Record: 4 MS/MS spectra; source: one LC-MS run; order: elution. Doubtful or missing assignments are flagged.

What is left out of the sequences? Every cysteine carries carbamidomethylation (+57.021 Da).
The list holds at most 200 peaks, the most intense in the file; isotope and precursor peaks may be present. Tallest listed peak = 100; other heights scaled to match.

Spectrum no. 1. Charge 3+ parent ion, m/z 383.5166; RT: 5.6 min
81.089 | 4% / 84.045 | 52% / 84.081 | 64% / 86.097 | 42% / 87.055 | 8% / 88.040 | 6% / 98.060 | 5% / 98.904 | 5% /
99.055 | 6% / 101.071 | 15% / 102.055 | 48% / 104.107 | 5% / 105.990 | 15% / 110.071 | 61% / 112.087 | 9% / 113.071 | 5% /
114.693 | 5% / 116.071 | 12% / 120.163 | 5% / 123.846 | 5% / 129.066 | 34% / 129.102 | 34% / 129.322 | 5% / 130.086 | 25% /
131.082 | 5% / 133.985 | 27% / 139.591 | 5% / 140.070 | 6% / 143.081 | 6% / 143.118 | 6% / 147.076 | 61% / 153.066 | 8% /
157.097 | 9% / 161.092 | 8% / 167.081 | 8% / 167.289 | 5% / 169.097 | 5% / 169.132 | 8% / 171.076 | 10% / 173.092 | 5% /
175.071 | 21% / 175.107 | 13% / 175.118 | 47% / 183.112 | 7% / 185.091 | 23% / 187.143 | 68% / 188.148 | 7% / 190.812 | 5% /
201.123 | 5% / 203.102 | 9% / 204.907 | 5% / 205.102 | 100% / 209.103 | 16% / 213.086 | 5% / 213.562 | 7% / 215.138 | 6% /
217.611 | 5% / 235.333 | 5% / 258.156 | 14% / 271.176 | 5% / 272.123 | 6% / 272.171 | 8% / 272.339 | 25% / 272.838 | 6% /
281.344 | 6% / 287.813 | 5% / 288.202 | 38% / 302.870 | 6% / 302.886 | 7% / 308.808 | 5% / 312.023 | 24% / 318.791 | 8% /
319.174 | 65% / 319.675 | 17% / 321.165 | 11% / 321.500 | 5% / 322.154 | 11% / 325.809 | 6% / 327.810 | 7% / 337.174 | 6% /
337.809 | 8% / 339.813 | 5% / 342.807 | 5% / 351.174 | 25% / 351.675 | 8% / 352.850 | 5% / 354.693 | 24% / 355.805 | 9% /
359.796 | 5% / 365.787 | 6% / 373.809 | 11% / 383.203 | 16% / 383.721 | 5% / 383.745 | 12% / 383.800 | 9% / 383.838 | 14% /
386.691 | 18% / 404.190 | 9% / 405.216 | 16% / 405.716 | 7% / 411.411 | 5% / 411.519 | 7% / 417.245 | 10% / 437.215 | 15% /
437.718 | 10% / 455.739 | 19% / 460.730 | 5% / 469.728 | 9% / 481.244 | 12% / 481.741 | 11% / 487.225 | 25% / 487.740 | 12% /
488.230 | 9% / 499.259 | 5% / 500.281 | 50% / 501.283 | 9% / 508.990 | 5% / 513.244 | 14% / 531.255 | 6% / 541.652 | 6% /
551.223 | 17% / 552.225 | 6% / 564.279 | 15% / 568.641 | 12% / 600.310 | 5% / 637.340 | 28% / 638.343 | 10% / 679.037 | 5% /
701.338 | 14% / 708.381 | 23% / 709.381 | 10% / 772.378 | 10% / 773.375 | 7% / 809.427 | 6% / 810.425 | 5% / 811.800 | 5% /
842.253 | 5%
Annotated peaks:
  175.118 y1+ +R
  288.202 y2+ +L
  417.245 y3+ +E
  564.279 y4+ +M(ox)
  701.338 y5+ +H
  351.174 y5++
  772.378 y6+ +A
  386.691 y6++
  437.215 y7++ +T
  487.740 y8++ +T
  531.255 y9++ +S
  175.071 b2+ +SS
  271.176 y2-NH3+
  500.281 y4-CH4SO+
  637.340 y5-CH4SO+
  319.174 y5-CH4SO++
  708.381 y6-CH4SO+
  354.693 y6-CH4SO++
  809.427 y7-CH4SO+
  405.216 y7-CH4SO++
  455.739 y8-CH4SO++
  499.259 y9-CH4SO++
  147.076 a2+
  84.045 E-H2O immonium
  86.097 L/I immonium
  102.055 E immonium
  110.071 H immonium
  112.087 R-NH3 immonium
  319.675 y5-CH4SO++ iso1
  351.675 y5++ iso1
  405.716 y7-CH4SO++ iso1
  437.718 y7++ iso1
  501.283 y4-CH4SO+ iso1
  638.343 y5-CH4SO+ iso1
  709.381 y6-CH4SO+ iso1
  773.375 y6+ iso1
  810.425 y7-CH4SO+ iso1
Peptide: SSTTAHM(ox)ELR, more likely than not

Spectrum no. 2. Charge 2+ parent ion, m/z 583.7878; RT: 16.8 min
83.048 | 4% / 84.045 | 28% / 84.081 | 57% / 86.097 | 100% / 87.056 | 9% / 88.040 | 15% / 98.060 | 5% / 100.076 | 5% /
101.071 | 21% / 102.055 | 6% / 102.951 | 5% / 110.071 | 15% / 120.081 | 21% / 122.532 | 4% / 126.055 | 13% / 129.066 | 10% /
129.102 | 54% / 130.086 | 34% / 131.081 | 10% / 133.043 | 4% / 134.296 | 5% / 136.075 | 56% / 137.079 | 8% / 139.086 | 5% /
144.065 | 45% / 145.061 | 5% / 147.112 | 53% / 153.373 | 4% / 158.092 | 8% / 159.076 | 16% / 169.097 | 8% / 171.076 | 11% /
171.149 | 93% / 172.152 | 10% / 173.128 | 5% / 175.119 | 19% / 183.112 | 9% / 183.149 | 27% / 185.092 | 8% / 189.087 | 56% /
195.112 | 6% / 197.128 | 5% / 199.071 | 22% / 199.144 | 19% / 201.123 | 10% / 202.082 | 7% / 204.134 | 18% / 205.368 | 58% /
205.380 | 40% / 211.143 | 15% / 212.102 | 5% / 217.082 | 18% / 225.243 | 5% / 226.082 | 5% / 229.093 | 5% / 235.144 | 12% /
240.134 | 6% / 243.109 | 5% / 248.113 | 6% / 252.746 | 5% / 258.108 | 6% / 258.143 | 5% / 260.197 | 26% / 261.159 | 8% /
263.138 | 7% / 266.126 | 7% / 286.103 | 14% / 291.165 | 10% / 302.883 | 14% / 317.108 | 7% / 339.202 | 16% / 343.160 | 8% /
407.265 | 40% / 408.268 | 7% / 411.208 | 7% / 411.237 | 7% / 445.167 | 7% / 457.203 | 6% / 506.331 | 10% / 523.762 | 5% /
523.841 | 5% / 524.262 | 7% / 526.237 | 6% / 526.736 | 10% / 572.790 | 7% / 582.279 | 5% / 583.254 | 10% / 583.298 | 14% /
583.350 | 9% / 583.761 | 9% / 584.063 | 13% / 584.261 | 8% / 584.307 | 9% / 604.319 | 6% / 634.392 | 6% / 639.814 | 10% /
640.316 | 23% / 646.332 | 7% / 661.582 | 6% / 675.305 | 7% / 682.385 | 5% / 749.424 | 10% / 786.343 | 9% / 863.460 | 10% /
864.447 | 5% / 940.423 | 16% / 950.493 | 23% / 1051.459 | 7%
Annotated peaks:
  147.112 y1+ +K
  260.197 y2+ +L
  407.265 y3+ +F
  506.331 y4+ +V
  634.392 y5+ +Q
  749.424 y6+ +N(deam)
  863.460 y7+ +N
  950.493 y8+ +S
  217.082 b2+ +DT
  129.102 y1-H2O+
  130.086 y1-NH3+
  199.071 b2-H2O+
  286.103 b3-H2O+
  88.040 a1+
  189.087 a2+
  317.108 SNN(deam) internal
  343.160 N(deam)QV internal
  445.167 SNN(deam)Q internal
  457.203 NN(deam)QV internal
  84.045 Q-NH3 immonium
  84.081 K-NH3 immonium
  86.097 L/I immonium
  87.056 N immonium
  101.071 Q immonium
  120.081 F immonium
  408.268 y3+ iso1
Peptide: DTSNN(deam)QVFLK, highly likely or DTSN(deam)NQVFLK, less likely or DTSNNQ(deam)VFLK, less likely
Same sequence; the site is what is uncertain.

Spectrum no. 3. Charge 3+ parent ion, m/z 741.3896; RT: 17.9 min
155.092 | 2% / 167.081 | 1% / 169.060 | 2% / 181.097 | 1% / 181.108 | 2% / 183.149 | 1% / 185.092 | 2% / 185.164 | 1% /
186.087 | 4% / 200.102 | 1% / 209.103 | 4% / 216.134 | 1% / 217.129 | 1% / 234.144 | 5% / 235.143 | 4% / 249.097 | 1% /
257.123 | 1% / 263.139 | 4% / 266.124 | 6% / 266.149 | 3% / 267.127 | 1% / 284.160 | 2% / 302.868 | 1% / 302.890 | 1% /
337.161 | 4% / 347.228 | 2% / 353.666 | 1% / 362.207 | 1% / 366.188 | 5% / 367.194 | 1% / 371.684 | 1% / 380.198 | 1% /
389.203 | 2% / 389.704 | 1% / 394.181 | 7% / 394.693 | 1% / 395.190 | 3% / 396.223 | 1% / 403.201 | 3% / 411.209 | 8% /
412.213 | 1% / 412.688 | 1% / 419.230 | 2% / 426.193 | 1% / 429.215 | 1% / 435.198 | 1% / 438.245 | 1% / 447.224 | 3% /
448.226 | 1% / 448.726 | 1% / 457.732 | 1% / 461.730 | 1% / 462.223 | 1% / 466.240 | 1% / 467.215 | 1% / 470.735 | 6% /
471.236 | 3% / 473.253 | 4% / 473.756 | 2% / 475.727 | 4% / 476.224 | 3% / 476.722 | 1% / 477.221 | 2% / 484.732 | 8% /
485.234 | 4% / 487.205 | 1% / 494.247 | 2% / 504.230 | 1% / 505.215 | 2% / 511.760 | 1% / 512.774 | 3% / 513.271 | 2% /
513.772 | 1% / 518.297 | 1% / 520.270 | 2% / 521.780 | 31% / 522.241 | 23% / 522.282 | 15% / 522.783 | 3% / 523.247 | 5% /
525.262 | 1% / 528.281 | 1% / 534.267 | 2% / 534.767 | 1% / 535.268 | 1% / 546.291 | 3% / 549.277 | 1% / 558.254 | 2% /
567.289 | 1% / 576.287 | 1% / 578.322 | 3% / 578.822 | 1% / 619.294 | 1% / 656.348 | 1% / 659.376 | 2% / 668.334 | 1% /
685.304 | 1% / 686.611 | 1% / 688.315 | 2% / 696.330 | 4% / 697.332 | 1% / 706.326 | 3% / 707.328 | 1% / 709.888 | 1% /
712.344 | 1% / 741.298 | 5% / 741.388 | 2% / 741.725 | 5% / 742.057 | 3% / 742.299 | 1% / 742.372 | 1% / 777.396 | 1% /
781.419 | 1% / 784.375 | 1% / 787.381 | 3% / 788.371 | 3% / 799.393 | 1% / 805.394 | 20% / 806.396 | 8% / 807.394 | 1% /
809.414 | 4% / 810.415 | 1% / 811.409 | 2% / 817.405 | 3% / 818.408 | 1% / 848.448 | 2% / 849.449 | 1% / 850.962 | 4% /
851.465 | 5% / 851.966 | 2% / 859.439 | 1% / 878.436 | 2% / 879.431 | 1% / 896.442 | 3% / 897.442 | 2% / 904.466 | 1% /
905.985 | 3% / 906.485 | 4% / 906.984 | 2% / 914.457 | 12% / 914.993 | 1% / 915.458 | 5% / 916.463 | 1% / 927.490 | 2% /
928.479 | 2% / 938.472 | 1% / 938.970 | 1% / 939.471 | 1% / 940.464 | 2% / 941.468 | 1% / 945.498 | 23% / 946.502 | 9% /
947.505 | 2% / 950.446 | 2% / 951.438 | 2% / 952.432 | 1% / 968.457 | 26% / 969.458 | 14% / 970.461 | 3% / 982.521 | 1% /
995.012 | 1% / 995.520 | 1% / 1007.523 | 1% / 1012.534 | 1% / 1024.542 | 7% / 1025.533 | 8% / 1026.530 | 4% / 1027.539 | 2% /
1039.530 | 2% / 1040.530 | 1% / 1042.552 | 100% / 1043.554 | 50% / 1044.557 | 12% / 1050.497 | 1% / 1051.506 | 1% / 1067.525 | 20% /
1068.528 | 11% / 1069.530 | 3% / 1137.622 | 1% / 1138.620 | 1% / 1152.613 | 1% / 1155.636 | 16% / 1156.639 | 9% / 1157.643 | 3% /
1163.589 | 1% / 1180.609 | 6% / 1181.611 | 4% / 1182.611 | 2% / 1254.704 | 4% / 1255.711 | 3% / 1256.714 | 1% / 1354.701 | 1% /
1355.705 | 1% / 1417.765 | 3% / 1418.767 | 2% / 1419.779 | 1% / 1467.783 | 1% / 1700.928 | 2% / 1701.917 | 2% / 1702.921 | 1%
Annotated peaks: none
Peptide: unassigned

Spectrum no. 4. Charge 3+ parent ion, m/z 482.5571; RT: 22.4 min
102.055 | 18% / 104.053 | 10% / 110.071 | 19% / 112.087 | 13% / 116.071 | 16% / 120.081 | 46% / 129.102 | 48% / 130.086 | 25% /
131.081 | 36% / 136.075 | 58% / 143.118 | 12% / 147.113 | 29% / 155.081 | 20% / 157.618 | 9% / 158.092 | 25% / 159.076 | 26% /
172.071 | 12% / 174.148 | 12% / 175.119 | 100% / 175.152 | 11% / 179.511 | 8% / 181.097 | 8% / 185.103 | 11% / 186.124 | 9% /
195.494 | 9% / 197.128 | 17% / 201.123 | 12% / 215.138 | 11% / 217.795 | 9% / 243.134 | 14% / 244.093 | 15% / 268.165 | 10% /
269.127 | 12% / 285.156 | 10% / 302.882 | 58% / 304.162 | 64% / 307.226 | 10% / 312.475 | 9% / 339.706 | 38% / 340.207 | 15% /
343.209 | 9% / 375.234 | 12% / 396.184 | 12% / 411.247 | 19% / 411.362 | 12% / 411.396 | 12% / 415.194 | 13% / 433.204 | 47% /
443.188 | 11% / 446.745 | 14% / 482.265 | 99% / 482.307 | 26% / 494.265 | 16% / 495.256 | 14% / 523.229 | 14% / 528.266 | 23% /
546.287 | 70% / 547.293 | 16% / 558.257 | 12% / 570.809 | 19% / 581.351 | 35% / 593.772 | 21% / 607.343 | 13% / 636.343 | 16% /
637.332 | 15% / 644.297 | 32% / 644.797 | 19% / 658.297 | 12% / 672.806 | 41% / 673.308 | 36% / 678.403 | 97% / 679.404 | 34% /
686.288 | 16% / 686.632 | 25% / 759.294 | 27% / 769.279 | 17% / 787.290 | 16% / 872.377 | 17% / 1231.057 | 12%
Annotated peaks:
  175.119 y1+ +R
  304.162 y2+ +E
  433.204 y3+ +E
  546.287 y4+ +L
  558.257 y9++
  593.772 y10++ +A
  396.184 y10+++
  644.297 y11++ +T
  672.806 y12++ +G
  159.076 b2+ +TG
  787.290 b8+
  158.092 y1-NH3+
  415.194 y3-H2O+
  769.279 b8-H2O+
  131.081 a2+
  759.294 a8+
  102.055 E immonium
  104.053 M immonium
  112.087 R-NH3 immonium
  547.293 y4+ iso1
  644.797 y11++ iso1
  673.308 y12++ iso1
Peptide: TGTAEMSSILEER with a sodium ion in place of a proton (+21.982 Da) (unlocalised), highly likely

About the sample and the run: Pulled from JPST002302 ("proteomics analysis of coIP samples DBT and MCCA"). organism=Mus musculus. The sample: treatment: IgG control pull-down. The protease here was trypsin. MS instrument: Q Exactive | fragmentation: HCD.